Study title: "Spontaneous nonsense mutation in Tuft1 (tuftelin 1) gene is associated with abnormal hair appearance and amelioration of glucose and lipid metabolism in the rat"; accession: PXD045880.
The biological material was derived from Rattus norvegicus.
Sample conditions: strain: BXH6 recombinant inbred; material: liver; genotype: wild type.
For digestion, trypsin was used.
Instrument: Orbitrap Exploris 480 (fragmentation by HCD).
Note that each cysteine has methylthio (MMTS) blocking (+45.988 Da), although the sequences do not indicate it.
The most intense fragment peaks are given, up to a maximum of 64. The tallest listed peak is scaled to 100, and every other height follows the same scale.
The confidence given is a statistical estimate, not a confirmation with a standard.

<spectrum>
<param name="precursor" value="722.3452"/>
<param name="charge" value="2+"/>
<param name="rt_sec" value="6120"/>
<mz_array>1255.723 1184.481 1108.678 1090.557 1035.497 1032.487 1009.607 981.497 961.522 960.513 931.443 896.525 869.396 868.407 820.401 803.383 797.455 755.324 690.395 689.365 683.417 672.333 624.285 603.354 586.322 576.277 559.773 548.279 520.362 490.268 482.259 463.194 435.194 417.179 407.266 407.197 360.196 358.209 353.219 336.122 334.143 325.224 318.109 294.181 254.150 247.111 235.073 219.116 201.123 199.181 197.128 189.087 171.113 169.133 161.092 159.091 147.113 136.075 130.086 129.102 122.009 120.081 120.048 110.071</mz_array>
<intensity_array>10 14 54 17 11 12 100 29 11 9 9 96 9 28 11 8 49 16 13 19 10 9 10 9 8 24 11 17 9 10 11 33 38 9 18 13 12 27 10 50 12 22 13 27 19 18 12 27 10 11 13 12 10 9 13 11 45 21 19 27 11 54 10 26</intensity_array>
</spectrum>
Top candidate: [Gln->pyro-Glu]-QDVHLLMTNCIK
Probability correct: 99%
Not ruled out: none
Mods: cyclisation to pyroglutamate on the N-terminus; Bonds covered: 8 of 11; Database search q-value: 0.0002; Protein: AP-1 complex subunit gamma (Ap1g1, A0A8I5Y697); Protein positions: 125-136; Species: Rattus norvegicus; Measured neutral mass: 1442.676 Da
Fragment ions:
immonium H: 110.071
y1-H2O: 129.102
y1-NH3: 130.086
y1: 147.113
b4: 463.194
a5: 548.279
y9²⁺: 559.773
b5: 576.277
y5: 624.285
b6-NH3: 672.333
b6: 689.365
y6: 755.324
b7-NH3: 803.383
b7: 820.401
y7: 868.407
y8: 981.497
b9: 1035.497
b10: 1184.481